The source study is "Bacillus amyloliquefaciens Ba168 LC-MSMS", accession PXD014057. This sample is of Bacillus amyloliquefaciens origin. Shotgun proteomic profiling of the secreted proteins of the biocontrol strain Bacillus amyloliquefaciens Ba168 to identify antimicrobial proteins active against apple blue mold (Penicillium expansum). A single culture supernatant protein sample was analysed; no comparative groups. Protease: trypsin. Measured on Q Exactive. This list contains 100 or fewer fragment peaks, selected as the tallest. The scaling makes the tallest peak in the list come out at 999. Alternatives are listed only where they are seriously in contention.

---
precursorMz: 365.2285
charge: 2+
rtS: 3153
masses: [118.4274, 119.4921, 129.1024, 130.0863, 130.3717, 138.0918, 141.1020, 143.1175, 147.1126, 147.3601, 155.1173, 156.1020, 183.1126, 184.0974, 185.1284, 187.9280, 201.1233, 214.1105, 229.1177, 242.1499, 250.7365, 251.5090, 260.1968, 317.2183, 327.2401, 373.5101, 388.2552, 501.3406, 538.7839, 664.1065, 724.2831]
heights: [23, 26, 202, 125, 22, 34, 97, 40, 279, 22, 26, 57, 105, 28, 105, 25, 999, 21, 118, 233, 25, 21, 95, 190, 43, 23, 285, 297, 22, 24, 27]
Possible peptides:
- DLLAGLK (0.99)
Elemental formula: C33H60N8O10
Mass error: -1.1 ppm
Share of listed intensity explained: 80%
Bonds covered: 5 of 6
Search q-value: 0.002
Observed mass: 728.442 Da
Stretches of unproven order: D1-L2
Fragment assignments: 201.12 a(2), 501.34 y(5), 388.26 y(4), 147.11 y(1), 242.15 LAG internal, 129.10 y(1)-H2O, 317.22 y(3), 130.09 y(1)-NH3, 229.12 b(2), 185.13 LA internal, 260.20 y(2)